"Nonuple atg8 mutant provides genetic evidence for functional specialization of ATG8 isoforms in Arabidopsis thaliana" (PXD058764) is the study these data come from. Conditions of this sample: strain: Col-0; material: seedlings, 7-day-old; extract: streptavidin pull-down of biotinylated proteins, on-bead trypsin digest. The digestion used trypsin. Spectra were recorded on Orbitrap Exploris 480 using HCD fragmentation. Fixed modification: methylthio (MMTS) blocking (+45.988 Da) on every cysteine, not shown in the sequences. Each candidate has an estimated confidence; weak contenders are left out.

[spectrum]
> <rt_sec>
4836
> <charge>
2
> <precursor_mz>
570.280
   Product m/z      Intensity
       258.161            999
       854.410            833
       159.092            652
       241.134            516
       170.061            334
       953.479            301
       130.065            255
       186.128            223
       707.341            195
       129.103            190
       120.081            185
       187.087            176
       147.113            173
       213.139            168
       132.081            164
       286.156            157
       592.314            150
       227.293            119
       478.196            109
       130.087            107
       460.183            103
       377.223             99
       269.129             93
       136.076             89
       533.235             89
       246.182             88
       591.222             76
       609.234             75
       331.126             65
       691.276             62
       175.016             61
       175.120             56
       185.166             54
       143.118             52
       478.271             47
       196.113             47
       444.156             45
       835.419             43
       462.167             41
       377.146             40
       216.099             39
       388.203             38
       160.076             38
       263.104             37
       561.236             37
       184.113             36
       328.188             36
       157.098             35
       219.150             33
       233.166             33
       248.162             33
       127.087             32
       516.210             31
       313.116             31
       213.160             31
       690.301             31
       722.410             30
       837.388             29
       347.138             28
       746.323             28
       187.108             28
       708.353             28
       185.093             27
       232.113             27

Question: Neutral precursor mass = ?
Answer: The m/z less the proton mass (1.00728), all multiplied by 2, is 1138.545 Da.

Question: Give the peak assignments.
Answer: 120.081 -> immonium F, 129.103 -> y1-H2O, 130.087 -> y1-NH3, 147.113 -> y1, 159.092 -> immonium W, 216.099 -> int NT, 246.182 -> y2, 258.161 -> a2, 263.104 -> int FD, 286.156 -> b2, 313.116 -> int DNT-H2O, 331.126 -> int DNT, 347.138 -> int NTM, 377.146 -> int FDN, 377.223 -> y3, 462.167 -> int DNTM, 478.196 -> int FDNT, 478.271 -> y4, 592.314 -> y5, 707.341 -> y6, 746.323 -> b6-NH3, 837.388 -> y7-NH3, 854.410 -> y7, 953.479 -> y8

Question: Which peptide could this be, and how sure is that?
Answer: WVFDNTMVK
Confidence in the match: confident

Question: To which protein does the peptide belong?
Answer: Uncharacterized conserved protein (UCP012943) (At4g25170, F4JSI0), residues 289 to 297 (other genes whose proteins hold it: 3).